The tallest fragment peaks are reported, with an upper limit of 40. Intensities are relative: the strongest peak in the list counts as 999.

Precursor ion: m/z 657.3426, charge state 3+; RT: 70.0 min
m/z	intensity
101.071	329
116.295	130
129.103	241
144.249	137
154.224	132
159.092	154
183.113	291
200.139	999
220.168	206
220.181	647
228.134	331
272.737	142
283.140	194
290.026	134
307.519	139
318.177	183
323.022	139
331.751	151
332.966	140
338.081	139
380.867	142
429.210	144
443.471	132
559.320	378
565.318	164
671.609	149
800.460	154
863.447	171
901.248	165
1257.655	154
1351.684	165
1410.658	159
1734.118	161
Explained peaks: 318.177 is y3 +NGK, 559.320 is y5 +LQ, 800.460 is y7 +QL, 228.134 is b2 +NL, 129.103 is y1-H2O, 429.210 is y4-NH3, 200.139 is a2, 101.071 is immonium Q, 159.092 is immonium W
First choice: NLGNWKEEAQQLLQNGK, very likely
Monoisotopic mass: 1969.0017 Da
Error: +2.1 ppm
Bonds covered: 4 of 16
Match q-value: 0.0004
From protein: Laminin subunit gamma-2 (LAMC2, Q13753)
Location: 898-914
Taxon: Homo sapiens
Neutral mass: 1969.006 Da
Order taken from the database: N1-L2, G3-Q10, Q11-L12, L13-Q14, N15-K17

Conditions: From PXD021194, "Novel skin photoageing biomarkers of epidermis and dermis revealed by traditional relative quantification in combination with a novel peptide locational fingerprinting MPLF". Species of origin: Homo sapiens. Digestion of the proteins employed trypsin. The mass spectrometer used for acquisition was Q Exactive.